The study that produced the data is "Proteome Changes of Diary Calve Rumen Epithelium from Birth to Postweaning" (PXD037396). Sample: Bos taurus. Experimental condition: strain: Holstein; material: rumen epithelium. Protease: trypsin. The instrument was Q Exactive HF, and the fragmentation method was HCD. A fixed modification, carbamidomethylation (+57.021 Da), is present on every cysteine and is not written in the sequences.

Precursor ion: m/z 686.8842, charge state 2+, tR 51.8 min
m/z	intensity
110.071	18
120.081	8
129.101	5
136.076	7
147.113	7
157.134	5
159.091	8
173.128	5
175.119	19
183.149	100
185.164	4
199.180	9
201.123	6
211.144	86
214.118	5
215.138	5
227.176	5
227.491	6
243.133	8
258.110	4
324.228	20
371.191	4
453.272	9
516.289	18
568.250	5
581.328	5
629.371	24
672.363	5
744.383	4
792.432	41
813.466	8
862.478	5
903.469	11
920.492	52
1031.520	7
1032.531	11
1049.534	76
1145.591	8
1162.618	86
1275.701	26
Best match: PLLEQYINNLR (confident)
PTMs: none | Formula: C62H101N17O18 | Calculated mass: 1371.7510 Da | Protein: Keratin, type II cytoskeletal 5 (KRT5, Q5XQN5) | Residues whose order the peaks leave open: N8-L10
Peaks accounted for: imm. Y = 136.076; y1 = 175.119; a2 = 183.149; internal-LL-CO = 199.180; b2 = 211.144; internal-LE-CO = 215.138; internal-LL = 227.176; internal-LE = 243.133; internal-EQ = 258.110; b3 = 324.228; internal-LEQ = 371.191; b4 = 453.272; y4 = 516.289; b5 = 581.328; y5 = 629.371; y6 = 792.432; y7-NH3 = 903.469; y7 = 920.492; y8-H2O = 1031.520; y8 = 1049.534; y9-NH3 = 1145.591; y9 = 1162.618; y10 = 1275.701